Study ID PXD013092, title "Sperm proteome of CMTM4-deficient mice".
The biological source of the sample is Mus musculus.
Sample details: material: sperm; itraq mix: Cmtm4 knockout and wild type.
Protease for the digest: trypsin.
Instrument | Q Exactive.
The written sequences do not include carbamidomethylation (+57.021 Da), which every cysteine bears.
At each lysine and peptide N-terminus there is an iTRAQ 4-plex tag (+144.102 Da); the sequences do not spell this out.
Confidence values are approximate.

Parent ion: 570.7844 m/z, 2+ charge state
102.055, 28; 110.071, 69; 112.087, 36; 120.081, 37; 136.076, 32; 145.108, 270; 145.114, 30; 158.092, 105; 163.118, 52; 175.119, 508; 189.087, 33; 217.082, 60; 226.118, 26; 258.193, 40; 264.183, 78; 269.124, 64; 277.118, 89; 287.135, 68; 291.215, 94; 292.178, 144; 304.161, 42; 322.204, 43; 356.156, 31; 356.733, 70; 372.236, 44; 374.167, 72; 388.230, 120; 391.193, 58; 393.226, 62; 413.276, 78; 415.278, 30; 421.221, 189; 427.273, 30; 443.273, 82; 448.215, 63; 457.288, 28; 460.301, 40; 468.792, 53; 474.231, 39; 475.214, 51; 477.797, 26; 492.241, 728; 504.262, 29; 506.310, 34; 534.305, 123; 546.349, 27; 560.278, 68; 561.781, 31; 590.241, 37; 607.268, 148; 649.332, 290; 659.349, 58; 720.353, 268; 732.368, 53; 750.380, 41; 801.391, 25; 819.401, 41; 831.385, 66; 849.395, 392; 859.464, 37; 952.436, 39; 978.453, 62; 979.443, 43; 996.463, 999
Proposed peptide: FELDTSER (99%)
PTMs: only the fixed ones
Formula: C46[13C]3H77N12[15N]O18
Calculated mass: 1139.5581 Da
Mass error: -3.3 ppm
Matched intensity: 61%
Cleavages seen: 7 of 7
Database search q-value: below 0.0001
Protein match: Dolichyl-diphosphooligosaccharide--protein glycosyltransferase subunit 2 (Rpn2, Q9DBG6)
Neutral mass: 1139.554 Da
Residues the ladder does not order: none
Annotation:
102.055, 28 = immonium E; 110.071, 69 = none; 112.087, 36 = immonium R-NH3; 120.081, 37 = immonium F; 136.076, 32 = none; 145.108, 270 = cleaved tag; 145.114, 30 = none; 158.092, 105 = y1-NH3+; 163.118, 52 = none; 175.119, 508 = y1+; 189.087, 33 = int(TS); 217.082, 60 = int(DT); 226.118, 26 = none; 258.193, 40 = none; 264.183, 78 = a1+; 269.124, 64 = none; 277.118, 89 = none; 287.135, 68 = y2-NH3+; 291.215, 94 = none; 292.178, 144 = b1+; 304.161, 42 = y2+; 322.204, 43 = none; 356.156, 31 = none; 356.733, 70 = none; 372.236, 44 = none; 374.167, 72 = y3-NH3+; 388.230, 120 = none; 391.193, 58 = y3+; 393.226, 62 = a2+; 413.276, 78 = none; 415.278, 30 = none; 421.221, 189 = b2+; 427.273, 30 = none; 443.273, 82 = none; 448.215, 63 = none; 457.288, 28 = none; 460.301, 40 = none; 468.792, 53 = none; 474.231, 39 = y4-H2O+; 475.214, 51 = y4-NH3+; 477.797, 26 = none; 492.241, 728 = y4+; 504.262, 29 = none; 506.310, 34 = a3+; 534.305, 123 = b3+; 546.349, 27 = none; 560.278, 68 = none; 561.781, 31 = p-H2O++; 590.241, 37 = y5-NH3+; 607.268, 148 = y5+; 649.332, 290 = b4+; 659.349, 58 = none; 720.353, 268 = y6+; 732.368, 53 = b5-H2O+; 750.380, 41 = b5+; 801.391, 25 = none; 819.401, 41 = b6-H2O+; 831.385, 66 = y7-H2O+; 849.395, 392 = y7+; 859.464, 37 = none; 952.436, 39 = none; 978.453, 62 = none; 979.443, 43 = none; 996.463, 999 = none